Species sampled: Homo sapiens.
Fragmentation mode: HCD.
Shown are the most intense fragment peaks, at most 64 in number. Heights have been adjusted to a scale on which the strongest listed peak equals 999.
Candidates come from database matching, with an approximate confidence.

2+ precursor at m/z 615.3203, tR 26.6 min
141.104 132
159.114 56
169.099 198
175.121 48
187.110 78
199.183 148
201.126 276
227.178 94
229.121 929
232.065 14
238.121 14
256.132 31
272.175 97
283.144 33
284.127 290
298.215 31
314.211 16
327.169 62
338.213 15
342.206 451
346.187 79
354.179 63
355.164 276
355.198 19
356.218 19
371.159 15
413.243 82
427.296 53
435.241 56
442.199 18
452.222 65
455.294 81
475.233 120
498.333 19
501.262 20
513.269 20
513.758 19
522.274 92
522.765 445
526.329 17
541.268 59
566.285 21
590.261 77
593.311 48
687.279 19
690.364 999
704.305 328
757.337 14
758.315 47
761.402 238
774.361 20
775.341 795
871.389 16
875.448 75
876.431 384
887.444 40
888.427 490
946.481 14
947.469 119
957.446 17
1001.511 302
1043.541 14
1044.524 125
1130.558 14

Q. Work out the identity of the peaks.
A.
159.114,a2+
169.099,b2-H2O+
175.121,y1+
187.110,b2+
238.121,int. SPA-H2O
256.132,int. SPA
272.175,y2+
283.144,int. PAN
327.169,int. APSA
354.179,int. PANA
355.198,b4+
435.241,y3+
452.222,b5-NH3+
513.269,y10-H2O++
513.758,y10-NH3++
522.274,y10++
593.311,y5+
690.364,y6+
761.402,y7+
875.448,y8+
946.481,y9+
1043.541,y10+
1130.558,y11+

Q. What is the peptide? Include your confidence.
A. VSPANAPSAYPR - 0.99

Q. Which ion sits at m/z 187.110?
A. The peak at m/z 187.110 is b2+: the first 2 residues (VS), charge 1+.

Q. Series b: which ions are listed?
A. b2 and b4.

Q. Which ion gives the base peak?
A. m/z: 690.364 | Ion: y6+ | Description: the last 6 residues (PSAYPR), charge 1+

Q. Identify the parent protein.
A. Serpin A9 (SERPINA9, Q86WD7), residues 21 to 32.